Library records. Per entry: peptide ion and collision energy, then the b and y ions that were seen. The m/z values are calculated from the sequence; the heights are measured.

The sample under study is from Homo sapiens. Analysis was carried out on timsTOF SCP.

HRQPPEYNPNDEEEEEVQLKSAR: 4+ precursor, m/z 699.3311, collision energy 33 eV
294.167 34 b2+
333.188 39 y3+
373.191 100 b6++
401.251 51 y7++
422.226 65 b3+
454.722 11 b7++
461.283 44 y4+
511.744 51 b8++
519.279 59 b4+
560.270 62 b9++
574.367 63 y5+
616.331 30 b5+
659.336 58 y11++
702.426 30 y6+
723.857 39 y12++
745.374 44 b6+
781.371 30 y13++
801.494 33 y7+
803.848 64 b13++
868.369 43 b14++
886.919 60 y15++
908.437 20 b7+
943.940 50 y16++
1022.480 59 b8+
1025.472 10 y17++
1188.622 69 y10+

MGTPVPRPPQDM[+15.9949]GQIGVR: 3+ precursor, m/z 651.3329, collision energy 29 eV
290.117 68 b3+
388.708 56 y7++
446.221 17 y8++
486.238 38 b5+
572.352 40 y5+
583.291 22 b6+
607.303 27 y11++
629.373 41 y6+
685.354 43 y12++
733.880 50 y13++
739.392 9 b7+
776.408 16 y7+
783.414 36 y14++
831.941 100 y15++
910.975 18 y17++

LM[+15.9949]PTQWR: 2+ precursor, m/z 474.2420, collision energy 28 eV
261.127 32 b2+
361.198 34 y2+
489.257 32 y3+
590.305 30 y4+
687.357 100 y5+
834.393 37 y6+

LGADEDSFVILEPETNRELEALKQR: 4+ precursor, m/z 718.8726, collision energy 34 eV
242.150 27 b3+
357.177 25 b4+
429.264 34 y7++
431.272 15 y3+
486.219 12 b5+
571.836 40 y9++
601.246 34 b6+
615.394 18 y5+
628.857 32 y10++
679.381 48 y11++
688.278 16 b7+
743.902 28 y12++
792.429 100 y13++
835.347 18 b8+
856.950 33 y14++
857.520 3 y7+
913.492 18 y15++
934.415 3 b9+
970.034 24 y16++
1019.568 12 y17++
1047.499 13 b10+